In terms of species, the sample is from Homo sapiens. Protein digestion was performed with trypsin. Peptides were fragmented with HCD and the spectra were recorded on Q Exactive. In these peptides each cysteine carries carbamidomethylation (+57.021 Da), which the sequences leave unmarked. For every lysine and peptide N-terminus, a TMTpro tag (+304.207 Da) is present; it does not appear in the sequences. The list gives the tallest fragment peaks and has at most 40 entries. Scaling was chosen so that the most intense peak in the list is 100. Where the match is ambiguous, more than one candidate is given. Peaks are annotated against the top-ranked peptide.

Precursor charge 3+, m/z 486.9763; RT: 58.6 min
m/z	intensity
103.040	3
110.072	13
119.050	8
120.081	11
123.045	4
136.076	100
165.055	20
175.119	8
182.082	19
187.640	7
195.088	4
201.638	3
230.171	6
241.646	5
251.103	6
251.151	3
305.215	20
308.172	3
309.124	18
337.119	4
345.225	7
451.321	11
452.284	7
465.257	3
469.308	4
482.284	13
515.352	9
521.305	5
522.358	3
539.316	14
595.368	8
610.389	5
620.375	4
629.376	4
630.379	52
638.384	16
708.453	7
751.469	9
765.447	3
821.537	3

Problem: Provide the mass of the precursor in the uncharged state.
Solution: Result 1457.907 Da; calc: (m/z − 1.00728) × 3.

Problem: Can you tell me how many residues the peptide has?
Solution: 10 amino acid residues.

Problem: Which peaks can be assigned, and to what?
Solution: y(1) +R 175.12, y(3) +GI 345.23, y(4) +H 482.28, y(4)++ 241.65, y(5) +L 595.37, y(6) +L 708.45, y(7) +L 821.54, b(1) +F 452.28, b(2) +S 539.32, b(3) +V 638.38, b(4) +L 751.47, y(4)-NH3 465.26, b(2)-H2O 521.31, b(3)-H2O 620.38, a(3) 610.39, int(LHG) 308.17, imm H 110.07, imm F 120.08, cleaved tag 305.22

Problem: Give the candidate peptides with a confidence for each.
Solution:
* FSVLLLHGIR (confidence 0.99)